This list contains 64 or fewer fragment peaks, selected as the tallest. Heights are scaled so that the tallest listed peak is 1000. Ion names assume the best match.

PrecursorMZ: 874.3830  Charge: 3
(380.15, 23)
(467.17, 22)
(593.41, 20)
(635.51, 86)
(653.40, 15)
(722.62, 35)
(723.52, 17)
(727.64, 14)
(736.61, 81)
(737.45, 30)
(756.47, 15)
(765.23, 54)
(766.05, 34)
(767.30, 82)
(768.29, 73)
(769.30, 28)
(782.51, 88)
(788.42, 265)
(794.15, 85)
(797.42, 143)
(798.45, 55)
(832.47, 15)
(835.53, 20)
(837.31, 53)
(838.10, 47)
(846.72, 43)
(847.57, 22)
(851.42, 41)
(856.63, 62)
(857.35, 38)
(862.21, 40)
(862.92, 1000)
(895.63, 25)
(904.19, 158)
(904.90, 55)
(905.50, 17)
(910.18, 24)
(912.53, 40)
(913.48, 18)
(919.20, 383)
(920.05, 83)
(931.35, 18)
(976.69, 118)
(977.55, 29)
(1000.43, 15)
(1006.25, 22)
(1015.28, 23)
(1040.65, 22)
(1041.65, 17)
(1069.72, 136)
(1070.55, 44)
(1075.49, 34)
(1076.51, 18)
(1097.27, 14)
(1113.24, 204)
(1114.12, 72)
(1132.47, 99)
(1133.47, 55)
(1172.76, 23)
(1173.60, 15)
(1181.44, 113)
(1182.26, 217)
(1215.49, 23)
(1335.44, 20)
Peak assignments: 593.41 y5, 797.42 y7, 912.53 y8, 1132.47 y10, 635.51 y11(2+), 794.15 y14(2+), 837.31 y15(2+), 919.20 y16(2+), 976.69 y17(2+), 1069.72 y18(2+), 1113.24 y19(2+), 1181.44 y20(2+), 788.42 y20(3+), 380.15 b3-NH3, 467.17 b4-NH3, 767.30 b6-H2O, 798.45 y7 isotope, 913.48 y8 isotope, 1133.47 y10 isotope
ID: QMHSWDYSGPYHGYDGFSIFAR, high, 99%
Mass error: +1.6 ppm
Matched intensity: 42%

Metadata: Digestion was done with trypsin. The spectra come from LTQ Orbitrap, and fragmentation was by CID. Fragment masses are of low resolution, good to about 0.5 m/z.